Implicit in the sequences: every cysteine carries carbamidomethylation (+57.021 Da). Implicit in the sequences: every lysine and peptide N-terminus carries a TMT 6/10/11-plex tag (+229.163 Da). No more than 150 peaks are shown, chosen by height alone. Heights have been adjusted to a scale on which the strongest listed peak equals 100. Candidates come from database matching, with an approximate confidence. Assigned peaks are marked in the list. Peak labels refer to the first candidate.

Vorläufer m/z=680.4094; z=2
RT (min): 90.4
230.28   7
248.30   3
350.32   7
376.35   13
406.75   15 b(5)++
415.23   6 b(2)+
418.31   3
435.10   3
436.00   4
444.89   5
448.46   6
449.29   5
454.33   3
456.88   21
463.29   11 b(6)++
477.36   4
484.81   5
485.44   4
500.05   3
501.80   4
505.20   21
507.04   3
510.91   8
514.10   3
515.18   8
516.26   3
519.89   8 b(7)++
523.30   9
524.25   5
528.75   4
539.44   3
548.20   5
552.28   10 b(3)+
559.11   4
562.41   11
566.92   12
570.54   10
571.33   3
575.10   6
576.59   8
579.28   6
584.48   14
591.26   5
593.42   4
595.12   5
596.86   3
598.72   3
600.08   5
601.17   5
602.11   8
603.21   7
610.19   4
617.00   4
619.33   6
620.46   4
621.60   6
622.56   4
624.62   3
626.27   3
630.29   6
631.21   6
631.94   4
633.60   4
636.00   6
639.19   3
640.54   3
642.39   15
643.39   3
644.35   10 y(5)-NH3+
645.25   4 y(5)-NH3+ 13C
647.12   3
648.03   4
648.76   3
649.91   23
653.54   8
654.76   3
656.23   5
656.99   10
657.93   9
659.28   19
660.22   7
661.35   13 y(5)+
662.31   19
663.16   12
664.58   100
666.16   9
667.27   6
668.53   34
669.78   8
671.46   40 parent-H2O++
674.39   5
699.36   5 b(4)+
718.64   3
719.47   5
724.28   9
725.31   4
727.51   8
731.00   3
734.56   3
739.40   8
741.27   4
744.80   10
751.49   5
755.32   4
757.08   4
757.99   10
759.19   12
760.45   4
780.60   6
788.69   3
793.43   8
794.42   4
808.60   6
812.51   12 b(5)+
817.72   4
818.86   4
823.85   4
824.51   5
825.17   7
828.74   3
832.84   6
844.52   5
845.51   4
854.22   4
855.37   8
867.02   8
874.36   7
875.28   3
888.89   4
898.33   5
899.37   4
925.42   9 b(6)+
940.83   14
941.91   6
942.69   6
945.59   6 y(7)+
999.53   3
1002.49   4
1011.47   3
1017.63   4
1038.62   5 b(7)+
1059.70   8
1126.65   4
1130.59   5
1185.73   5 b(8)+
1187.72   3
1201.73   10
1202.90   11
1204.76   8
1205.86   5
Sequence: ANHFLILFR
Chance of being right: 99%
Mods: only the fixed ones
Formula: C63[13C]4H103N16[15N]O13
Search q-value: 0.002
Protein match: Calmodulin-regulated spectrin-associated protein 3 (CAMSAP3, Q9P1Y5)
Species: Homo sapiens
Order taken from the database: A1-N2

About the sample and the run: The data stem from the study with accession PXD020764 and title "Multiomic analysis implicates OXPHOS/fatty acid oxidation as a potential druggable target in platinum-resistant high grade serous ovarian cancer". Origin (species): Homo sapiens. Experimental condition: material: cells; health: high grade serous ovarian cancer; extract: acetyl-lysine peptide enrichment (acetylome); multiplexed conditions: cell line pairs (platinum-sensitive and resistant), carboplatin 8 h, 24 h or vehicle, plus bridge channel. Enzymatic digestion was performed using trypsin. Acquisition: CID on Orbitrap Fusion. The fragment scans are low resolution (about ±0.5 m/z).